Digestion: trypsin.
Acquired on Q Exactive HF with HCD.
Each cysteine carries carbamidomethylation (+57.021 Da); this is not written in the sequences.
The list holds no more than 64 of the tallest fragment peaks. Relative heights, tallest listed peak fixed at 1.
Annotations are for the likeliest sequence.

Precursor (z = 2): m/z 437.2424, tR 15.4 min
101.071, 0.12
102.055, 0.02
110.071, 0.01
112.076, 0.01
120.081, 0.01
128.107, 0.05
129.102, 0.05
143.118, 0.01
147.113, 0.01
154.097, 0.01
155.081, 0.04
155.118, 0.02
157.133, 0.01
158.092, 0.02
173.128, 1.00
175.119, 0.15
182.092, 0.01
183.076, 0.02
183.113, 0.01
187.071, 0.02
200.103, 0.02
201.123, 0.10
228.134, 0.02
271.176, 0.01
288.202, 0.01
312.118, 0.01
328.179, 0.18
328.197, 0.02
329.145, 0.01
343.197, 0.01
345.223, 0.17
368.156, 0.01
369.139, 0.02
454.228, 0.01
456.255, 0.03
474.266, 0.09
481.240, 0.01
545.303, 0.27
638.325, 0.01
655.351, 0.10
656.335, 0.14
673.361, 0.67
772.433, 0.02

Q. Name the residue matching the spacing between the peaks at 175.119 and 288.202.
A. A difference of 113.083 is observed; it matches leucine or isoleucine (L/I), residue mass 113.084.

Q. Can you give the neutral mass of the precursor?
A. Using (m/z − 1.00728) × 2, the mass is 872.470 Da.

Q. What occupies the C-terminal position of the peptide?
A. Arginine, symbol R.

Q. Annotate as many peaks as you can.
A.
ion	m/z
y1	175.119
y2	288.202
y3	345.223
y4	474.266
y5	545.303
y6	673.361
y7	772.433
b2	201.123
y1-NH3	158.092
y2-NH3	271.176
y3-NH3	328.197
y4-H2O	456.255
y6-H2O	655.351
y6-NH3	656.335
y6-H2O^2+	328.179
b2-H2O	183.113
a2	173.128
int EG	187.071
int QA	200.103
int VQ	228.134
int QAE	329.145
imm(Q)	101.071
imm(E)	102.055

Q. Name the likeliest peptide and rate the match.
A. TVQAEGIR
Assignment confidence: 99%
Competing matches: none close

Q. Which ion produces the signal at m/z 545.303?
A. The signal at m/z 545.303 is annotated y5: the last 5 residues (AEGIR), charge 1+.

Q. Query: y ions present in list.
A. y1, y2, y3, y4, y5, y6 and y7.

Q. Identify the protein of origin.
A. Protein RETICULATA-RELATED 5, chloroplastic (RER5, Q9SIY5, Arabidopsis thaliana), residues 257 to 264 (shared; other genes: 6).